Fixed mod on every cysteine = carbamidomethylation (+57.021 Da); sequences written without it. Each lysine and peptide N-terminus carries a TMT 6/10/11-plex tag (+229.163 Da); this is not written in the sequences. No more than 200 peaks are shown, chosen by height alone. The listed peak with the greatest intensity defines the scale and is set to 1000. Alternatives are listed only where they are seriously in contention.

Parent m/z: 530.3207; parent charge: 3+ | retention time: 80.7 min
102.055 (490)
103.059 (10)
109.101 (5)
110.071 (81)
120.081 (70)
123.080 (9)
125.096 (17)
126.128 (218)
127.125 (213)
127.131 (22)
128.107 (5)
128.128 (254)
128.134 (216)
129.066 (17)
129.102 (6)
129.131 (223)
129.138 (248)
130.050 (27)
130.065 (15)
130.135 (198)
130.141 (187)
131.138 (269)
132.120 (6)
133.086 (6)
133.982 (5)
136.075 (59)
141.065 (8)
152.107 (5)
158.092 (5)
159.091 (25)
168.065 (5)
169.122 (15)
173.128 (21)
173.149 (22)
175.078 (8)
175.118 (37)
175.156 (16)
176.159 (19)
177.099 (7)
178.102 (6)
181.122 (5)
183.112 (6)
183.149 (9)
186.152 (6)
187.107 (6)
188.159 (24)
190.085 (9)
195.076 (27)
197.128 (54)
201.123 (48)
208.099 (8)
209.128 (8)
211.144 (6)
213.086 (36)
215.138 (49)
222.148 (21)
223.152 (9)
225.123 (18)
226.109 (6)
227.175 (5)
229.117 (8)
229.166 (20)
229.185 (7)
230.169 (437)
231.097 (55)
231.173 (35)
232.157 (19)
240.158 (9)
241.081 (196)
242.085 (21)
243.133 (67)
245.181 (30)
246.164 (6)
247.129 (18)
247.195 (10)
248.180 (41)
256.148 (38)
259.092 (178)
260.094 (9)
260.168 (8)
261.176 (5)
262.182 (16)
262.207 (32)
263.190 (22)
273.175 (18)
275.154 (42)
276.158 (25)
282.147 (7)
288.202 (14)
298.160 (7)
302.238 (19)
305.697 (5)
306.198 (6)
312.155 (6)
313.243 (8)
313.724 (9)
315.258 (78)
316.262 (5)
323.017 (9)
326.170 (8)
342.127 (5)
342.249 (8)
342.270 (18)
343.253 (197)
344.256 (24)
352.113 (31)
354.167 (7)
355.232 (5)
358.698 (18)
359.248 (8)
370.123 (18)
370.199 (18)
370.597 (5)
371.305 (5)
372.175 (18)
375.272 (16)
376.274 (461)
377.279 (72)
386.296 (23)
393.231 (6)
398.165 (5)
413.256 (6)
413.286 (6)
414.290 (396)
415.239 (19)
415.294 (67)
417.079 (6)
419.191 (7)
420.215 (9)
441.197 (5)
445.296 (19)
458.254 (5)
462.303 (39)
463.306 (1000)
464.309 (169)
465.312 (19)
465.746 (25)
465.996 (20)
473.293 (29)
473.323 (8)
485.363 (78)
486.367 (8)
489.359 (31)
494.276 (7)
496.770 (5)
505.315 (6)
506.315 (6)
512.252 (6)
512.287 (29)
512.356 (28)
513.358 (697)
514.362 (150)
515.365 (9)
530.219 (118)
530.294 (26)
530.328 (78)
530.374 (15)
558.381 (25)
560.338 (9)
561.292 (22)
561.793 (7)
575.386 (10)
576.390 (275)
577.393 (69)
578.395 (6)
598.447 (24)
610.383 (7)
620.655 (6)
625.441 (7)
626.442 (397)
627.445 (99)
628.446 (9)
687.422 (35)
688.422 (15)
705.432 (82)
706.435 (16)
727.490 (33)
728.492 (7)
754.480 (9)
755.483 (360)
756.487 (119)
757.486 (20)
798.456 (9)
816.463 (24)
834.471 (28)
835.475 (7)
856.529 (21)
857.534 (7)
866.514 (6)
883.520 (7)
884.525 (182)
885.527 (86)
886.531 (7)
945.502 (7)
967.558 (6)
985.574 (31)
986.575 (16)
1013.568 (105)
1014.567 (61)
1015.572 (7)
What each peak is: 102.055 is immonium E, 103.059 is immonium E 13C, 126.128 is reporter ion, 127.125 is reporter ion, 127.131 is reporter ion, 128.128 is reporter ion, 128.134 is reporter ion, 129.131 is reporter ion, 129.138 is reporter ion, 130.135 is reporter ion, 130.141 is reporter ion, 131.138 is reporter ion, 173.128 is internal LS-CO, 183.112 is internal LS-H2O, 201.123 is internal LS, 215.138 is internal LE-CO, 225.123 is internal LE-H2O, 230.169 is intact tag, 231.097 is internal EE-CO, 231.173 is intact tag 13C, 232.157 is y2++, 241.081 is internal EE-H2O, 242.085 is internal EE-H2O 13C, 243.133 is internal LE, 259.092 is internal EE, 260.094 is internal EE 13C, 315.258 is a1, 316.262 is a1 13C, 343.253 is b1, 344.256 is b1 13C, 354.167 is internal LEE-H2O, 359.248 is y1-NH3, 372.175 is internal LEE, 376.274 is y1, 377.279 is y1 13C, 386.296 is a2, 414.290 is b2, 415.294 is b2 13C, 445.296 is y2-H2O, 463.306 is y2, 464.309 is y2 13C, 465.312 is y2 13C2, 485.363 is a3, 486.367 is a3 13C, 513.358 is b3, 514.362 is b3 13C, 515.365 is b3 13C2, 558.381 is y3-H2O, 576.390 is y3, 577.393 is y3 13C, 578.395 is y3 13C2, 598.447 is a4, 626.442 is b4, 627.445 is b4 13C, 628.446 is b4 13C2, 687.422 is y4-H2O, 688.422 is y4-H2O 13C, 705.432 is y4, 706.435 is y4 13C, 727.490 is a5, 728.492 is a5 13C, 755.483 is b5, 756.487 is b5 13C, 757.486 is b5 13C2, 816.463 is y5-H2O, 834.471 is y5, 835.475 is y5 13C, 856.529 is a6, 857.534 is a6 13C, 866.514 is b6-H2O, 884.525 is b6, 885.527 is b6 13C, 886.531 is b6 13C2, 945.502 is y6-H2O, 985.574 is a7, 986.575 is a7 13C, 1013.568 is b7, 1014.567 is b7 13C, 1015.572 is b7 13C2
Top hit: IAVLEEELSK (firm)
Monoisotopic mass: 1587.9489 Da
Mass error: -5.4 ppm
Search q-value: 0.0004
Taxon: Mus musculus
Observed mass: 1587.940 Da
Residues the ladder does not order: none

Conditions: The sample is from Mus musculus. Experimental condition: material: CD4+ T cell blasts; extract: streptavidin affinity purification; mixed: p110δ-AviTag vs control pull-down, unstimulated vs TCR-stimulated. Proteolysis: trypsin. Instrument: Q Exactive Plus (fragmentation by HCD).